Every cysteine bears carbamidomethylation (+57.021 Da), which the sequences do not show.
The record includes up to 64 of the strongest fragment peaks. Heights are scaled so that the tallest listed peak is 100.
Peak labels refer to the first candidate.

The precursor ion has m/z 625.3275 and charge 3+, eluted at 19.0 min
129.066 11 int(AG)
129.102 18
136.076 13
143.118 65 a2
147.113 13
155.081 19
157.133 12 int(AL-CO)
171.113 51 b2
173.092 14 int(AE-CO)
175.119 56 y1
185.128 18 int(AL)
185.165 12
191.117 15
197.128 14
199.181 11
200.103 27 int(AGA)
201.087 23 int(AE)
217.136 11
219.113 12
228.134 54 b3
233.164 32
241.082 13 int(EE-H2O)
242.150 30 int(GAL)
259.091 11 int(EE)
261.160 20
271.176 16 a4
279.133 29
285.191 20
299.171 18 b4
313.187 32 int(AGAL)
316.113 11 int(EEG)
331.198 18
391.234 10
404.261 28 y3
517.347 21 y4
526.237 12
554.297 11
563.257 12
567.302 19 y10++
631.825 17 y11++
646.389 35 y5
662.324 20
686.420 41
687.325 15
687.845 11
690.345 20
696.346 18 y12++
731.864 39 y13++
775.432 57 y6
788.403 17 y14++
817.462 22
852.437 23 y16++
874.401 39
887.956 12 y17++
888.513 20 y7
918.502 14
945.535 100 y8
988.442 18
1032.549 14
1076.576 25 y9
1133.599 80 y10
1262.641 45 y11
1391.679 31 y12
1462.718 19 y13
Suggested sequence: VAGALAEEGMGLEEITKR
Confidence: confident, 99%
Modified residues: none
Elemental formula: C79H136N22O28S
Protein match: Triokinase/FMN cyclase (Tkfc, Q8VC30)
Organism: Mus musculus
Order not shown by the fragments: T16-K17
Another precursor seems to contribute: FANTMGLVIER (2+, m/z 625.83): 219.113 b2; 686.420 y6; 817.462 y7; 918.502 y8; 1032.549 y9

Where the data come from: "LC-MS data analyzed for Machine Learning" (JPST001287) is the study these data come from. Sample species: Mus musculus. Experimental condition: strain: C57BL/6; material: liver; health: healthy adult male; extract: tryptic and Lys-C peptides. Protease for the digest: trypsin. Instrument of acquisition: Q Exactive.